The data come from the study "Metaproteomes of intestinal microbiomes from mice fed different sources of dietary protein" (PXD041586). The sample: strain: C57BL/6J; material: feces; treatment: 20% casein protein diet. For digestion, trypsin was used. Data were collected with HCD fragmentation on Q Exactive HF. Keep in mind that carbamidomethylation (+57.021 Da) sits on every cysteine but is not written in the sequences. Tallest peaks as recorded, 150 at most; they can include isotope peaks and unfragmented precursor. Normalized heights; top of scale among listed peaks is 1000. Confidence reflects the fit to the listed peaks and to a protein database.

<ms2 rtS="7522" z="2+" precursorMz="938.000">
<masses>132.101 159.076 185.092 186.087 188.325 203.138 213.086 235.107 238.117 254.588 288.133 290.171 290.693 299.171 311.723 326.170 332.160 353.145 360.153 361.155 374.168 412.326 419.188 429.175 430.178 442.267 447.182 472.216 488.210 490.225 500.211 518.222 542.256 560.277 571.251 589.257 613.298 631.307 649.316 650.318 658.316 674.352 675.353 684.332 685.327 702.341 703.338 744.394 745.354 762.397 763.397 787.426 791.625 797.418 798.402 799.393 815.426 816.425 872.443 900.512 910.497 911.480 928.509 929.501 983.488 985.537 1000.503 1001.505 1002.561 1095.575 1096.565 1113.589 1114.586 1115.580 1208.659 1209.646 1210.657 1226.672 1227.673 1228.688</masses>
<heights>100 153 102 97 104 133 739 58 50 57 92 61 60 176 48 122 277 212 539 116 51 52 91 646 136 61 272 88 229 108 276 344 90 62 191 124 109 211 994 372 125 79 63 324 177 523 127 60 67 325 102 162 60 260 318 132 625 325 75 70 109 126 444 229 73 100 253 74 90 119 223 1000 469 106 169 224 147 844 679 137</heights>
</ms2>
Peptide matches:
1. IPEFNTIIGQLPDFSAI (confident, 99%)
PTMs: none
Molecular formula: C88H135N19O26
Theoretical neutral mass: 1873.9826 Da
Intensity explained: 76%
Neutral mass: 1873.985 Da
Assignments: b_10 at 1113.589 | y_6 at 649.316 | b_11 at 1226.672 | int PD at 213.086 | b_11 iso1 at 1227.673 | b_7 at 815.426 | int PDF at 360.153 | b_6 at 702.341 | b_10 iso1 at 1114.586 | b_8 at 928.509 | y_6 iso1 at 650.318 | int PDFSA at 518.222 | b_7 iso1 at 816.425 | y_7 at 762.397 | b_6-H2O at 684.332 | b_7-NH3 at 798.402 | int PDFS at 447.182 | b_7-H2O at 797.418 | int PEFN at 488.210 | b_11-NH3 at 1209.646 | b_10-NH3 at 1096.565 | y_6-H2O at 631.307 | int IGQ at 299.171 | b_11-H2O at 1208.659 | a_7 at 787.426 | int SA at 159.076 | b_11-NH3 iso1 at 1210.657 | y_2 at 203.138 | b_6 iso1 at 703.338 | b_8-NH3 at 911.480 | int PEFNT at 589.257 | int LPD at 326.170 | b_10-H2O at 1095.575 | int PDF iso1 at 361.155 | b_8-H2O at 910.497 | b_10 iso2 at 1115.580 | int PD-CO at 185.092 | y_7 iso1 at 763.397 | b_9 at 985.537 | y_1 at 132.101 | int GQ at 186.087 | a_6 at 674.352 | y_8-H2O at 872.443 | a_8 at 900.512 | a_6 iso1 at 675.353 | int NTII at 442.267 | y_3 at 290.171 | y_7-H2O at 744.394 | int FS at 235.107 | int PEF at 374.168